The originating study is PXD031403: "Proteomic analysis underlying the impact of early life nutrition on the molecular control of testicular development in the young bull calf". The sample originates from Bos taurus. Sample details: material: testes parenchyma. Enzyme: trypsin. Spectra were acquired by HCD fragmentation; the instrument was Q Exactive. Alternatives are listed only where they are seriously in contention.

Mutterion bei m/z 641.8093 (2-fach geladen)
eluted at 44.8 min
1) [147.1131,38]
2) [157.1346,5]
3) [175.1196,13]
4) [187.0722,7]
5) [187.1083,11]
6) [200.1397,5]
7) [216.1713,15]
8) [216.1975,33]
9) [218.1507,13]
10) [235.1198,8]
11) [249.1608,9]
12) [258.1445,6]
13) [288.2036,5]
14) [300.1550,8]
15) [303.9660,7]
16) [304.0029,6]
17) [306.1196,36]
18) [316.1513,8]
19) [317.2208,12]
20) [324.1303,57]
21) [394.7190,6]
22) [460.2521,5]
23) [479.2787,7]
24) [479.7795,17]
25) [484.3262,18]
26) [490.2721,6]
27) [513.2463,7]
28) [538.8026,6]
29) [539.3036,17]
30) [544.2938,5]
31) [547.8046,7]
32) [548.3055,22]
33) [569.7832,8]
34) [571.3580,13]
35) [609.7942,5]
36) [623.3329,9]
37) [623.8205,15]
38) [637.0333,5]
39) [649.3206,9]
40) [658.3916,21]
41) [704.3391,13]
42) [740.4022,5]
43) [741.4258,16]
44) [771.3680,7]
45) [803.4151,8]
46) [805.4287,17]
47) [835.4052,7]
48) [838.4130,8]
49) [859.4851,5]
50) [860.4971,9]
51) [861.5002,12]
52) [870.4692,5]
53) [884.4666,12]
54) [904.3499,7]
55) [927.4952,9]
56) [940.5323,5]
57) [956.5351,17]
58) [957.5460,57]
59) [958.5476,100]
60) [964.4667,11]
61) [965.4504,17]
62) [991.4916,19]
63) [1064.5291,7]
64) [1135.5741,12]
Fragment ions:
175.1196: y1
288.2036: y2
484.3262: y4
569.7832: y10^2
571.3580: y5
658.3916: y6
741.4258: y7-CH4SO
805.4287: y7
870.4692: y8-CH4SO
927.4952: y9-CH4SO
991.4916: y9
Possible peptides:
#1 SGFGEM(ox)SSPVIR, probability 90%
Formula: C54H87N15O19S | Share of listed intensity explained: 16% | Cleavages seen: 8 of 11 | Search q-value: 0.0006 | Protein: Nuclear pore complex protein (NUP107, E1BDU0) | Precursor neutral mass: 1281.604 Da | Order not fixed by the main ion series: S1-G2, G4-E5, P9-V10